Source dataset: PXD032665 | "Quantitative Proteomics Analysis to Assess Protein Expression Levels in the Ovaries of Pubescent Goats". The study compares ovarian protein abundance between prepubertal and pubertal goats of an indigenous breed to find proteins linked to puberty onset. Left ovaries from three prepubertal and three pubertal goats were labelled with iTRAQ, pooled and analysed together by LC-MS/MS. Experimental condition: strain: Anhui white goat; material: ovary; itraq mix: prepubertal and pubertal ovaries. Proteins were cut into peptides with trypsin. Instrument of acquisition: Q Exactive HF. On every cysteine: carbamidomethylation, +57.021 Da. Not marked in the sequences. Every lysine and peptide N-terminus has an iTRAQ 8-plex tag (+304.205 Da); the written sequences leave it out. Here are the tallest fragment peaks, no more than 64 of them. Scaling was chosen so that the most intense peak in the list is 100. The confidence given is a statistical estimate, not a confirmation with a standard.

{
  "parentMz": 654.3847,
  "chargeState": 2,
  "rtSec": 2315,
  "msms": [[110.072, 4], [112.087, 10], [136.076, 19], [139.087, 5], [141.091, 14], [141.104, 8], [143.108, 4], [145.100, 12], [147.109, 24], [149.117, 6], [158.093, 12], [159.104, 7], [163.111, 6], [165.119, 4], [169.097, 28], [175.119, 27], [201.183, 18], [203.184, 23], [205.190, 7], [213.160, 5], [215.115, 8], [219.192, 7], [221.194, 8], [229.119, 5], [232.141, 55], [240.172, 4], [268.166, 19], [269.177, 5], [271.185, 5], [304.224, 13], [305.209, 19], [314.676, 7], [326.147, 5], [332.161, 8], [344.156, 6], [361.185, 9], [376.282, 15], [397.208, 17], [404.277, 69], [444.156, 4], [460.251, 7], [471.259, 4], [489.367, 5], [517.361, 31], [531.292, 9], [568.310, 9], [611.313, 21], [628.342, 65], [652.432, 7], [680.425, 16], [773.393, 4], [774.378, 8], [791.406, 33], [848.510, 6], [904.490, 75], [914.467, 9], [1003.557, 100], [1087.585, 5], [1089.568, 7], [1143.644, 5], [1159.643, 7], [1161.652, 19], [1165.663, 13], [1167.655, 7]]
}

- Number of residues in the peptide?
  Number of residues: 9.

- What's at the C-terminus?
  R (arginine).

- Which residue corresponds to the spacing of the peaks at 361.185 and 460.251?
  gap=99.066; residue=valine (V); residue mass=99.068

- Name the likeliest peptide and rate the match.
  VLYPAVEGR, probability 99%

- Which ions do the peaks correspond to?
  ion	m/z
Imm-R-NH3	112.087
Imm-Y	136.076
int PA-CO	141.104
y1-NH3	158.093
int PA	169.097
y1	175.119
y2-NH3	215.115
int VE	229.119
y2	232.141
int PAV	268.166
y6++	314.676
int YPA	332.161
y3-NH3	344.156
y3	361.185
a1	376.282
int PAVE	397.208
b1	404.277
y4	460.251
a2	489.367
b2	517.361
y5	531.292
y6-NH3	611.313
y6	628.342
a3	652.432
b3	680.425
y7-H2O	773.393
y7-NH3	774.378
y7	791.406
b5	848.510
y8	904.490

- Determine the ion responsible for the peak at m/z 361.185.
  m/z: 361.185 | Ion: y3 | Description: the last 3 residues (EGR), charge 1+